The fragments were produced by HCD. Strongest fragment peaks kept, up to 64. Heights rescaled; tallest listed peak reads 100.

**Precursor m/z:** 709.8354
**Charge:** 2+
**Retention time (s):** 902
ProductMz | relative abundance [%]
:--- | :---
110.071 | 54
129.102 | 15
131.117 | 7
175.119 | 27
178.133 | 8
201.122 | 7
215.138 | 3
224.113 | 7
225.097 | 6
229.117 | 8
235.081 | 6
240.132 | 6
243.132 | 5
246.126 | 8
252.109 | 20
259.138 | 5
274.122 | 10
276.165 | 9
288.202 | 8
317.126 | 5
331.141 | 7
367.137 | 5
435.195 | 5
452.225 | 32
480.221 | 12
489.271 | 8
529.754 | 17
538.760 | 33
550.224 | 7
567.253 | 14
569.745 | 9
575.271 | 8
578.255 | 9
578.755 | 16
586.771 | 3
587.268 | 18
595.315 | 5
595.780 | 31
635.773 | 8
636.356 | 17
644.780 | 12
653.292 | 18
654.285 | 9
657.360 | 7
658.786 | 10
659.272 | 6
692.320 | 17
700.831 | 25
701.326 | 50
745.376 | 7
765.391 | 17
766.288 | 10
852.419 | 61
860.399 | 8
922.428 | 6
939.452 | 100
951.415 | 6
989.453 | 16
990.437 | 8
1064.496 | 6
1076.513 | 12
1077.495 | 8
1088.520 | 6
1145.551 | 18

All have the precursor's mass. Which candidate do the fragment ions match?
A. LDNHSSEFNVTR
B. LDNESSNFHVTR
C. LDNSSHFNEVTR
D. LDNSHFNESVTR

A. Count of matched b and y ions: 14 for A, 7 for B, 9 for C and 9 for D.

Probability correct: 99%
Peak identities:
m/z 939.452: y8
m/z 852.419: y7
m/z 110.071: imm. H
m/z 701.326: precursor-NH3 2+
m/z 538.760: y9 2+
m/z 452.225: a4
m/z 595.780: y10 2+
m/z 175.119: y1
m/z 700.831: precursor-H2O 2+
m/z 252.109: internal NH
m/z 587.268: y10-NH3 2+
m/z 653.292: y11 2+
m/z 529.754: y9-H2O 2+
m/z 765.391: y6
m/z 567.253: b5
m/z 644.780: y11-NH3 2+
m/z 1076.513: y9
m/z 480.221: b4
m/z 276.165: y2
m/z 654.285: b6
m/z 229.117: b2
m/z 489.271: y4
m/z 201.122: a2
m/z 550.224: b5-NH3
m/z 224.113: internal NH-CO
m/z 225.097: internal HS
m/z 922.428: y8-NH3
m/z 259.138: y2-NH3
m/z 367.137: internal DNH
m/z 586.771: y10-H2O 2+